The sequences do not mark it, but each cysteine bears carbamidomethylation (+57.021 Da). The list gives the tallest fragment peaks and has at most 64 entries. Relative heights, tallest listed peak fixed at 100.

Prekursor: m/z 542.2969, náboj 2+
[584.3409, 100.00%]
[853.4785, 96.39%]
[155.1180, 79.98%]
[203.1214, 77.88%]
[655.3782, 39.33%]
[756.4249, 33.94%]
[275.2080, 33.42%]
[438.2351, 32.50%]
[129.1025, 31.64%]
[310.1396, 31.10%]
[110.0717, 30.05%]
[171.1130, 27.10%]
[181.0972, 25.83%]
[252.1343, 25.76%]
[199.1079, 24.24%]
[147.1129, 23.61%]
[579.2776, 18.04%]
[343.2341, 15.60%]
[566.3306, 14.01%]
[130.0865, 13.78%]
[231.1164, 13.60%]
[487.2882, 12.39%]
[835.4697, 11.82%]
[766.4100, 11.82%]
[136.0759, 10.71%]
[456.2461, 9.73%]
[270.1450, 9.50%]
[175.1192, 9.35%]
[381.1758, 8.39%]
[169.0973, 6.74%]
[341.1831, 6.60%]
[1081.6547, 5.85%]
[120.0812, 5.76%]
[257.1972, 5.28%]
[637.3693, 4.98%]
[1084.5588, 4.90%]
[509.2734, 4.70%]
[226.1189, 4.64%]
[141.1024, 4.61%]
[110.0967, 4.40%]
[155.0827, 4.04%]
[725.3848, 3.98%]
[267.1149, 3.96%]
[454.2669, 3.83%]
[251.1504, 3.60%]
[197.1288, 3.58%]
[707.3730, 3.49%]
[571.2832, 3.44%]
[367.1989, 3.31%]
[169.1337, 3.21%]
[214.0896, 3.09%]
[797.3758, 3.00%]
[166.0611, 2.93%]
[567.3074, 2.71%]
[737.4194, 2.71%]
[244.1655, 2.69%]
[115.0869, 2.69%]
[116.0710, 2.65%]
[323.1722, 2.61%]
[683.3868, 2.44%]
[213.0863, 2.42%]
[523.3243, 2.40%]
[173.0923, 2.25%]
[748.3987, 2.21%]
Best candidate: VMPTAPPDKK
Probability: 99%
Alternatives: none in contention
Theoretical neutral mass: 1082.5794 Da | Precursor error: -0.2 ppm | Share of listed intensity explained: 74% | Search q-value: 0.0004
Peak assignments: 584.3409 = y5; 853.4785 = y8; 203.1214 = a2; 655.3782 = y6; 756.4249 = y7; 275.2080 = y2; 438.2351 = int. PPDK; 129.1025 = y1-H2O; 310.1396 = int. PPD; 171.1130 = int. PT-CO; 181.0972 = int. PT-H2O; 252.1343 = int. PTA-H2O; 199.1079 = int. PT; 147.1129 = y1; 579.2776 = int. PTAPPD; 566.3306 = y5-H2O; 130.0865 = y1-NH3; 231.1164 = b2; 487.2882 = y4; 835.4697 = y8-H2O; 270.1450 = int. PTA; 381.1758 = int. APPD; 169.0973 = int. AP; 341.1831 = int. PDK; 257.1972 = y2-H2O; 637.3693 = y6-H2O; 141.1024 = int. AP-CO; 155.0827 = int. TA-H2O; 367.1989 = int. PTAP; 213.0863 = int. PD; 173.0923 = int. TA

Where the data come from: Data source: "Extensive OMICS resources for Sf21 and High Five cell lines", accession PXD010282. Species in the dataset: Spodoptera frugiperda and Trichoplusia ni. The sample: strain: Sf21; material: cells; extract: tryptic peptides, high pH reversed-phase prefractionated; method: MaxQuant Andromeda peak list, HCD FTMS. Digestion: trypsin. Fragments with a clear isotope pattern were recalculated as singly charged ions.